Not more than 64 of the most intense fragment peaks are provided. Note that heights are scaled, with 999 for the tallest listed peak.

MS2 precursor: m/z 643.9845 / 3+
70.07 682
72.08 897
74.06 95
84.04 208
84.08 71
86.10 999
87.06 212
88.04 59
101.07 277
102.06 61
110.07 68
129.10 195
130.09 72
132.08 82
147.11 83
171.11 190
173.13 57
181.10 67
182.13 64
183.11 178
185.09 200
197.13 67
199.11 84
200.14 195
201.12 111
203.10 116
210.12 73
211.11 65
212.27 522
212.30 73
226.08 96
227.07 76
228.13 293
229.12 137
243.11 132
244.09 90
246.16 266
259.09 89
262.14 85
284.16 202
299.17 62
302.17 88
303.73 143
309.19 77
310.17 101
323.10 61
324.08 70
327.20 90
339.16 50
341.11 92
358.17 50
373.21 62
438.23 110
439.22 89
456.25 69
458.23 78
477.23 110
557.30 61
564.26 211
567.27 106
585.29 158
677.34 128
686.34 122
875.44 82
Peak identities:
ion	m/z
Imm-P	70.07
Imm-V	72.08
y1 2+	74.06
Imm-E-H2O	84.04
Imm-K-NH3	84.08
Imm-L/I	86.10
Imm-N	87.06
Imm-D	88.04
a1	101.07
Imm-E	102.06
y1-H2O	129.10
y1-NH3	130.09
y1	147.11
int. PT-CO	171.11
int. LS-CO	173.13
int. PT-H2O	181.10
int. LS-H2O	183.11
int. PT	199.11
a2	200.14
int. LS	201.12
b2-H2O	210.12
b2-NH3	211.11
b2	228.13
int. VE	229.12
int. NQ	243.11
int. QD	244.09
int. EE	259.09
y2	262.14
int. TLS-H2O	284.16
int. TLS	302.17
b3-H2O	309.19
b3-NH3	310.17
b3	327.20
y8 2+	438.23
b4-NH3	439.22
b4	456.25
y4	477.23
y5	564.26
b5-H2O	567.27
b5	585.29
y6	677.34
y8	875.44
Assignment: QVVEEINQDPTLSSQDK (confidence 99%)
Mods: none
Monoisotopic mass: 1928.9327 Da
Mass error: -0.5 ppm
Share of listed intensity explained: 75%
Bond coverage: 10 of 16
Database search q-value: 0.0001
Protein match: Outer membrane porin OmpC/OmpF/PhoE (OmpC) (R53137_KAKDMLNK_00054, A0ABN9YHZ1)
Position in protein: 759-775
Protein's organism: Fructobacillus tropaeoli

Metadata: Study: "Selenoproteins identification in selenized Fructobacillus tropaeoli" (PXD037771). Taxon: Fructobacillus tropaeoli. Experimental condition: strain: CRL 2034; material: cell-free extract; medium: MRSf; time: 24 h growth; extract: size-exclusion chromatography selenium peak fraction, trypsin digest. The protein sample was treated with trypsin for digestion. The spectra come from Q Exactive HF, and fragmentation was by HCD.